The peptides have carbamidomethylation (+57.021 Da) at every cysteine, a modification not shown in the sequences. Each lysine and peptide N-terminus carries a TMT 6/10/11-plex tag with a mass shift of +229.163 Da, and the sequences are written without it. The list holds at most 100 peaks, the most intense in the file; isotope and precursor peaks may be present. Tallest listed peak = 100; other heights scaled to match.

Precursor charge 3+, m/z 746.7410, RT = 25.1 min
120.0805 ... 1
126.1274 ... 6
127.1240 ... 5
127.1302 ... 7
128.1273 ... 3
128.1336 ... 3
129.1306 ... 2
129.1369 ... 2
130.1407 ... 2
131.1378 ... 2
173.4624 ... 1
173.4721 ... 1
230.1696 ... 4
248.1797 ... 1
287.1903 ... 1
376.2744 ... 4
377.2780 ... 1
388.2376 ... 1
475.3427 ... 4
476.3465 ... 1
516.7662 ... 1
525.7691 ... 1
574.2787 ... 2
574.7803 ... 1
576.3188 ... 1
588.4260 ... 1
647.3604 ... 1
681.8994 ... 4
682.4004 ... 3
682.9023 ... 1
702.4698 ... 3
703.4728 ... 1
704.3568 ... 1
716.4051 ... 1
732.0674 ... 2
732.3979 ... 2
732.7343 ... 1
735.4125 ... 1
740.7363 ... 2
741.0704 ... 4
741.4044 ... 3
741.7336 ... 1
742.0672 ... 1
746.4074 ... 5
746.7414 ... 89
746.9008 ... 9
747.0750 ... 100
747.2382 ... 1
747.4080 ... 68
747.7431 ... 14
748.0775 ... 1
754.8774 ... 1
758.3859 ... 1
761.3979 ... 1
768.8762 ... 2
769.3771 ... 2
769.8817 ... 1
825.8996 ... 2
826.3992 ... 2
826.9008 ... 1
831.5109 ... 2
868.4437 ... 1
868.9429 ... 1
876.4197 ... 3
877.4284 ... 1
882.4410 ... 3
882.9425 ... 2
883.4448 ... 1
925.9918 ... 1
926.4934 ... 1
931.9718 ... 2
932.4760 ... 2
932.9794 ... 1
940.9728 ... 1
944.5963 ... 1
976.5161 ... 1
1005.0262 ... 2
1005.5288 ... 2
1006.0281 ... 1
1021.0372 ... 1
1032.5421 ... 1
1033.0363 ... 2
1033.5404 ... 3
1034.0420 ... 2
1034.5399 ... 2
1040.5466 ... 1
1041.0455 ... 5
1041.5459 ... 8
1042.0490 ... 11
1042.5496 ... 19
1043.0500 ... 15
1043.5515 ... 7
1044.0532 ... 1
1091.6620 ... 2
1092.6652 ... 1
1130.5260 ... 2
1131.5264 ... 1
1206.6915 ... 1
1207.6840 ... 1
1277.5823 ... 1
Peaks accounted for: 747.0750 (precursor 3+ 13C) | 746.7414 (precursor 3+) | 747.4080 (precursor 3+ 13C2) | 747.7431 (precursor 3+ 13C3) | 127.1302 (tag reporter) | 126.1274 (tag reporter) | 127.1240 (tag reporter) | 681.8994 (y9 2+) | 376.2744 (y1) | 741.0704 (precursor-NH3 3+) | 230.1696 (tag ion) | 475.3427 (y2) | 128.1273 (tag reporter) | 882.4410 (b14 2+) | 702.4698 (y4) | 682.4004 (y9 2+ 13C) | 741.4044 (precursor-NH3 3+ 13C) | 876.4197 (b7) | 128.1336 (tag reporter) | 129.1306 (tag reporter) | 826.3992 (b13 2+ 13C) | 574.2787 (b9 2+) | 825.8996 (b13 2+) | 768.8762 (b12 2+) | 882.9425 (b14 2+ 13C) | 931.9718 (b15 2+) | 131.1378 (tag reporter) | 130.1407 (tag reporter) | 129.1369 (tag reporter) | 1130.5260 (b9-NH3) | 769.3771 (b12 2+ 13C) | 740.7363 (precursor-H2O 3+) | 1091.6620 (y7) | 932.4760 (b15 2+ 13C) | 831.5109 (y5) | 574.7803 (b9 2+ 13C) | 741.7336 (precursor-NH3 3+ 13C2) | 120.0805 (immonium F) | 877.4284 (b7 13C) | 588.4260 (y3) | 1131.5264 (b9-NH3 13C) | 926.4934 (y14 2+ 13C) | 944.5963 (y6) | 682.9023 (y9 2+ 13C2) | 925.9918 (y14 2+) | 516.7662 (b8 2+) | 826.9008 (b13 2+ 13C2) | 703.4728 (y4 13C) | 1277.5823 (b10-NH3) | 932.9794 (b15 2+ 13C2) | 576.3188 (b4) | 976.5161 (y15 2+) | 761.3979 (b6) | 1206.6915 (y8) | 742.0672 (precursor-NH3 3+ 13C3) | 647.3604 (b5) | 388.2376 (b2) | 287.1903 (b1) | 476.3465 (y2 13C) | 883.4448 (b14 2+ 13C2) | 1092.6652 (y7 13C) | 769.8817 (b12 2+ 13C2) | 377.2780 (y1 13C) | 704.3568 (b11 2+)
Proposed peptides:
1. GTTSANDRDFLENIVK (0.99)
Bonds covered: 14 of 15
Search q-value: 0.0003
Residues whose order the peaks leave open: T3-S4

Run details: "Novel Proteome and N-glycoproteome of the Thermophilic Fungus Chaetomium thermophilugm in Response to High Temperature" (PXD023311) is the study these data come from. The biological material was derived from Thermochaetoides thermophila. Experimental condition: strain: CGMCC 3.17990; material: mycelium; medium: CCM medium; time: 3 days growth; temperature: 30, 50 and 55 °C mixed in one TMT set; fraction: 18. Protein digestion was performed with trypsin. The mass spectrometer used was Q Exactive Plus, with HCD as the fragmentation method.